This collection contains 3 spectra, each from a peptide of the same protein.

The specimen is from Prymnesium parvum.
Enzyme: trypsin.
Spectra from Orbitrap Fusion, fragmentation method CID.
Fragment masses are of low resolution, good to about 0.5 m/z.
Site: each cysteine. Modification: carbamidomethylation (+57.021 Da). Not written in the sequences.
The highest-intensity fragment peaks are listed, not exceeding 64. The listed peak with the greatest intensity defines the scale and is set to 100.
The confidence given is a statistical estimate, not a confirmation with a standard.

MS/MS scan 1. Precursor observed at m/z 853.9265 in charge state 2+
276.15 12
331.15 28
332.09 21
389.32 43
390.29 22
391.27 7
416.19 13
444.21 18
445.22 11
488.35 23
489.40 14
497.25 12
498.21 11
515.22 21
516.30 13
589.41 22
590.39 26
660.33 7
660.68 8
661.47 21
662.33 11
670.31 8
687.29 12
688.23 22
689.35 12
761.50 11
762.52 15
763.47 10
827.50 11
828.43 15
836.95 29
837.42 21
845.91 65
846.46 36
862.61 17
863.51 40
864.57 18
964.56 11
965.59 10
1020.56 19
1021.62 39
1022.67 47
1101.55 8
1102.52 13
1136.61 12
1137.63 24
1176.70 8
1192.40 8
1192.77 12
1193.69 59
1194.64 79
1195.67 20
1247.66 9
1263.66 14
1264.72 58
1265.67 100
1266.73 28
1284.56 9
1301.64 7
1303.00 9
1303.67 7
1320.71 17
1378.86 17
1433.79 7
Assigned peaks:
276.15: y(2)
331.15: b(3)
389.32: y(3)
416.19: a(4)
444.21: b(4)
488.35: y(4)
497.25: b(5)-H2O
515.22: b(5)
589.41: y(5)
660.33: y(6)
670.31: b(7)-NH3
687.29: b(7)
761.50: y(7)
828.43: b(9)-NH3
845.91: parent-NH3^2+
862.61: y(8)
1020.56: y(10)
1101.55: b(12)-NH3
1192.77: y(12)
1263.66: y(13)
1301.64: b(14)-NH3
Proposed sequence: TNDIAGDGTTTATVLTR
Assignment confidence: 99%

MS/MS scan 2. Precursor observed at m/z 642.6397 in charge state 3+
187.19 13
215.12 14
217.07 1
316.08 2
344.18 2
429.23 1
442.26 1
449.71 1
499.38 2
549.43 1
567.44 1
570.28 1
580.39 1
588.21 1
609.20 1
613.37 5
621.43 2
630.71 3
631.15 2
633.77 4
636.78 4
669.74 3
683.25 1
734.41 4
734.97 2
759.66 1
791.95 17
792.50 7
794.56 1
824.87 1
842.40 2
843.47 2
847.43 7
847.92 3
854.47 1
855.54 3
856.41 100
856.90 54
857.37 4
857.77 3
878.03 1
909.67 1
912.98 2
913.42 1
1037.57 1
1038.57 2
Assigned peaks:
187.19: a(2)
215.12: b(2)
316.08: a(3)
344.18: b(3)
499.38: y(8)^2+
613.37: y(10)^2+
636.78: parent-H2O^3+
669.74: y(11)^2+
734.41: y(12)^2+
791.95: y(13)^2+
847.43: y(14)-H2O^2+
856.41: y(14)^2+
Proposed sequence: TLEDELEVVEGM[+15.9949]KFDR
Assignment confidence: 99%

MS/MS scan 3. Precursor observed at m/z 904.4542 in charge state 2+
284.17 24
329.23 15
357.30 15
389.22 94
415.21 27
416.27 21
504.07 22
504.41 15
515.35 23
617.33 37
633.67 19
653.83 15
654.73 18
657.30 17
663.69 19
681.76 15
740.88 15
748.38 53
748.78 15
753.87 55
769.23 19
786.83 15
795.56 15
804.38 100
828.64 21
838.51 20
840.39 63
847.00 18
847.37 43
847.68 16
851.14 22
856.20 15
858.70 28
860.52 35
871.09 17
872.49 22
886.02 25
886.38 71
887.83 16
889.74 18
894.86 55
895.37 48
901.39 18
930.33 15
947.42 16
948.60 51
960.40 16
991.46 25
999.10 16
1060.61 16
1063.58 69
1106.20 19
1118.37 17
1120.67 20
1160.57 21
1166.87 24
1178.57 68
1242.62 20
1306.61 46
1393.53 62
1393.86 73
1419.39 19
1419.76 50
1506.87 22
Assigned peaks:
284.17: b(3)-H2O
389.22: y(5)
415.21: b(4)
504.07: y(6)
617.33: y(7)
653.83: y(13)^2+
748.38: y(8)
753.87: y(15)^2+
804.38: y(16)^2+
847.37: y(9)
860.52: b(8)
895.37: parent-H2O^2+
948.60: y(10)
1060.61: b(10)
1063.58: y(11)
1160.57: y(12)-H2O
1178.57: y(12)
1306.61: y(13)
1393.86: y(14)
1419.76: b(13)
1506.87: y(15)
Proposed sequence: SITISKDDTVMLDGAGGK
Assignment confidence: 99%

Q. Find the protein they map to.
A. Uncharacterized protein (AB1Y20_020733, A0AB34JW33).

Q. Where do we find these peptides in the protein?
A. TNDIAGDGTTTATVLTR (103-119), TLEDELEVVEGMKFDR (204-219), SITISKDDTVMLDGAGGK (344-361).

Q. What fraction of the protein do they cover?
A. Coverage: 51 of 572 residues, 9%.